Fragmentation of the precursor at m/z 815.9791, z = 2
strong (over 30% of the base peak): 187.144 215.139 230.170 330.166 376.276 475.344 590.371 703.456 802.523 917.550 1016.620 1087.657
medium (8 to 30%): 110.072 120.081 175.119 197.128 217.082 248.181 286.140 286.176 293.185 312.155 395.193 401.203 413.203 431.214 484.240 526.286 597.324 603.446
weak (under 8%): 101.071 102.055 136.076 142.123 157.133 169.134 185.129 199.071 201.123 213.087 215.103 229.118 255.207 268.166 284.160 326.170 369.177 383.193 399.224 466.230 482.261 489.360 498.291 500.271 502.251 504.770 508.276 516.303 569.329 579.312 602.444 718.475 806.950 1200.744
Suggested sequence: TIDTLAVDVLDVK(tmt)
Chance of being right: 99%
Modifications: a TMT 6/10/11-plex tag on K13; Precursor mass error: +2.7 ppm; Bonds covered: 11 of 12; Measured neutral mass: 1629.944 Da; Order not shown by the fragments: T1-I2
Fragment annotation:
* 157.133 = internal LA-CO
* 185.129 = internal LA
* 187.144 = a2
* 197.128 = b2-H2O
* 199.071 = internal DT-H2O
* 201.123 = internal ID-CO
* 215.103 = internal VD
* 215.139 = b2
* 217.082 = internal DT
* 229.118 = internal ID
* 230.170 = whole tag
* 268.166 = internal TLA-H2O
* 286.140 = internal AVD
* 286.176 = internal TLA
* 312.155 = b3-H2O
* 330.166 = b3
* 376.276 = y1
* 399.224 = internal LAVD
* 401.203 = internal DTLA
* 413.203 = b4-H2O
* 431.214 = b4
* 475.344 = y2
* 526.286 = b5-H2O
* 590.371 = y3
* 597.324 = b6-H2O
* 703.456 = y4
* 802.523 = y5
* 917.550 = y6
* 1016.620 = y7
* 1087.657 = y8
* 1200.744 = y9

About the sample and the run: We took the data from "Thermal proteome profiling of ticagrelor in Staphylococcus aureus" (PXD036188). The sample was obtained from Staphylococcus aureus. Conditions of this sample: tmt mix: ticagrelor doses and temperatures (2D thermal proteome profiling). The sample was digested using trypsin. The spectra were recorded on Q Exactive.